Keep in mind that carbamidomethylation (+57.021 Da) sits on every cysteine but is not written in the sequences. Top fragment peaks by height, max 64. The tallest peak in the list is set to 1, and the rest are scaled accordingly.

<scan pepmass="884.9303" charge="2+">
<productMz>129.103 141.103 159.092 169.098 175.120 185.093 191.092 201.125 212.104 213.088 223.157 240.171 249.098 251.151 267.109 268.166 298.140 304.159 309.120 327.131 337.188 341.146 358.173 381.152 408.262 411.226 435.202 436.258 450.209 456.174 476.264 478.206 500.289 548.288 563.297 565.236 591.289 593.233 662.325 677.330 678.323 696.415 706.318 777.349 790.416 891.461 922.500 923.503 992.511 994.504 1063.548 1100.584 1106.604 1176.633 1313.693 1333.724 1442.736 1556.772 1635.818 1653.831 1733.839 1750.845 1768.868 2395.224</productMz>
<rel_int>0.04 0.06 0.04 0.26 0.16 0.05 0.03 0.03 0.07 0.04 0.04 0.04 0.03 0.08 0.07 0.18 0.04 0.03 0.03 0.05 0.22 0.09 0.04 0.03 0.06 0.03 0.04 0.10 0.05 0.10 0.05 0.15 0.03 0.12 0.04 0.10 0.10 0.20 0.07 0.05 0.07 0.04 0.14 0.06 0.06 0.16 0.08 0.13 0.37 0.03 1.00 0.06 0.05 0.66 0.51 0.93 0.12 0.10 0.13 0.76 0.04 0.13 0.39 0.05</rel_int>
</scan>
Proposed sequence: DPNEHLATTLELMER
Match confidence: very high, 99%
Could also be: none
Mods: none | Formula: C74H121N21O27S | Monoisotopic mass: 1767.8461 Da | Precursor mass error: -0.1 ppm | Intensity explained: 68% | Cleavages seen: 14 of 14 | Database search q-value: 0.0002 | Taxon: Streptomyces rimosus | Measured neutral mass: 1767.846 Da | Residues the ladder does not order: none
Peaks accounted for: {"1063.548": "y9", "1653.831": "y14", "1176.633": "y10", "1313.693": "y11", "1768.868": "prec", "992.511": "y8", "593.233": "b5", "175.120": "y1", "891.461": "y7", "478.206": "int. PNEH", "706.318": "b6", "1635.818": "y14-H2O", "1442.736": "y12", "548.288": "y4", "591.289": "int. PNEHL", "456.174": "b4", "1556.772": "y13", "565.236": "a5", "341.146": "int. PNE", "251.151": "int. HL", "678.323": "a6", "662.325": "int. PNEHLA", "267.109": "int. EH", "212.104": "int. PN", "777.349": "b7", "790.416": "y6", "327.131": "b3", "677.330": "y5", "185.093": "a2", "213.088": "b2", "223.157": "int. HL-CO", "435.202": "y3", "249.098": "int. EH-H2O", "381.152": "int. NEH", "304.159": "y2", "309.120": "b3-H2O"}

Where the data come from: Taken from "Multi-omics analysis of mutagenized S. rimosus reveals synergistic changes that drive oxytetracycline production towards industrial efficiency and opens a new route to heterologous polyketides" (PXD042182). Sample from Streptomyces rimosus subsp. rimosus. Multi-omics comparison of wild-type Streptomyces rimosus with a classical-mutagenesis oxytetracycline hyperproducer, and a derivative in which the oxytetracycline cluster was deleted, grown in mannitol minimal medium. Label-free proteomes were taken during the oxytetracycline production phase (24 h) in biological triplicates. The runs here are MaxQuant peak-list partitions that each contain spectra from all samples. Sample conditions: material: cells. The protease here was trypsin. Analysis was carried out on Q Exactive HF. Where isotope peaks gave a fragment's charge, it was converted to its singly charged m/z.